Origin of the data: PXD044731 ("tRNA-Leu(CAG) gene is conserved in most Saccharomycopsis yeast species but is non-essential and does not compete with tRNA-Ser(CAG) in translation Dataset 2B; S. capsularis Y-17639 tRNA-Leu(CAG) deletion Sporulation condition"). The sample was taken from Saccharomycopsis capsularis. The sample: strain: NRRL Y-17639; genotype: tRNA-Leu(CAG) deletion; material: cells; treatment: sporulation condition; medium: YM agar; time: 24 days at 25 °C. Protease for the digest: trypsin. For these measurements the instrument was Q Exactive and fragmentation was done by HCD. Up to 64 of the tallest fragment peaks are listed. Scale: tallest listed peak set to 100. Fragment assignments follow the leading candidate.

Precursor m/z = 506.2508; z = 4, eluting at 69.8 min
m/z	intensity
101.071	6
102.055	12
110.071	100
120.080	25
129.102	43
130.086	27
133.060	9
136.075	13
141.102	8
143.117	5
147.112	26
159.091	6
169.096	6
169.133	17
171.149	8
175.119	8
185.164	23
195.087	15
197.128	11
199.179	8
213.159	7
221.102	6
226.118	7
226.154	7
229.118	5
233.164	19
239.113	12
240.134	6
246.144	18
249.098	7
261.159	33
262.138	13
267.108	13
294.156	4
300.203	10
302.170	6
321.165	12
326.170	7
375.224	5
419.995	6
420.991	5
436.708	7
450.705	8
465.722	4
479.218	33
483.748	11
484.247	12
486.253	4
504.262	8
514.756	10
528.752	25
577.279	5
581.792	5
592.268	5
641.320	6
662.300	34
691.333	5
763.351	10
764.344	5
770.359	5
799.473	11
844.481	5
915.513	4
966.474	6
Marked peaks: 147.112 -> y1, 262.138 -> y2, 375.224 -> y3, 504.262 -> y4, 641.320 -> y5, 321.165 -> y5++, 770.359 -> y6, 966.474 -> y8, 483.748 -> y8++, 662.300 -> b5, 763.351 -> b6, 450.705 -> b7++, 479.218 -> b8++, 528.752 -> b9++, 577.279 -> b10++, 691.333 -> b12++, 129.102 -> y1-H2O, 130.086 -> y1-NH3, 486.253 -> y4-H2O, 169.133 -> VP-CO internal, 195.087 -> HG internal, 197.128 -> VP internal, 221.102 -> TH-H2O internal, 229.118 -> VE internal, 239.113 -> TH internal, 249.098 -> EH-H2O internal, 267.108 -> EH internal, 294.156 -> HGV internal, 326.170 -> PVE internal, 592.268 -> PVEHE internal, 102.055 -> immonium E, 110.071 -> immonium H, 120.080 -> immonium F, 159.091 -> immonium W, 484.247 -> y8++ isotope
Suggested sequence: RFGWDTHGVPVEHEIDK (0.99)
Elemental formula: C91H132N26O27
Error: -0.7 ppm
Explained intensity: 67%
Observed mass: 2020.974 Da
Residues whose order the peaks leave open: R1-D5